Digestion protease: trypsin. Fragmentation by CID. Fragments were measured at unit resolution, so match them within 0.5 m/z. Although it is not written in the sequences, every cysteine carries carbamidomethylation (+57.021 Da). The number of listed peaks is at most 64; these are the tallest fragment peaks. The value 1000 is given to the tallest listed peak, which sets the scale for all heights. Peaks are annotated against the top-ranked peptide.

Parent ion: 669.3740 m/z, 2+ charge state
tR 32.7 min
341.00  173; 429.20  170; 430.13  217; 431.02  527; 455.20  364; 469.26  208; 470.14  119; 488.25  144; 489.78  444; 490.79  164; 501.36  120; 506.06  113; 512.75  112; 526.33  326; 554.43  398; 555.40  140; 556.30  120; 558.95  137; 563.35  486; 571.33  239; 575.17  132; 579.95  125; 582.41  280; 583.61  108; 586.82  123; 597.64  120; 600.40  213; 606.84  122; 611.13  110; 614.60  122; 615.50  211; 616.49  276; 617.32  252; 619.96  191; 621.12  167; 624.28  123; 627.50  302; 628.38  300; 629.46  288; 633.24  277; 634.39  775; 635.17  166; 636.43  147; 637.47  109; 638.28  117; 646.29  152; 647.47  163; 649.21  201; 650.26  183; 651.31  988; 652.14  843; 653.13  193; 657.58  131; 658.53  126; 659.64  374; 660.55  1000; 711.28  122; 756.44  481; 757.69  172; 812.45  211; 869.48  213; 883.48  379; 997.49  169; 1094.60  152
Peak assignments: y4 (455.20) | b4 (469.26) | y5 (526.33) | a5 or y10-H2O++ (554.43) | y10++ (563.35) | b5 (582.41) | y6 (627.50) | prec-H2O++ (660.55) | y7 (756.44) | b7 (812.45) | y8 (869.48) | b8 (883.48) | y9 (997.49) | b10 (1094.60)
Interpretation: LVQQIETAPNPK
P(correct): 99%
Not ruled out: none
Modified residues: none | Molecular formula: C59H100N16O19 | Monoisotopic mass: 1336.7351 Da | Precursor error: -1.2 ppm | Explained intensity: 31% | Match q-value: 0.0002 | Precursor neutral mass: 1336.733 Da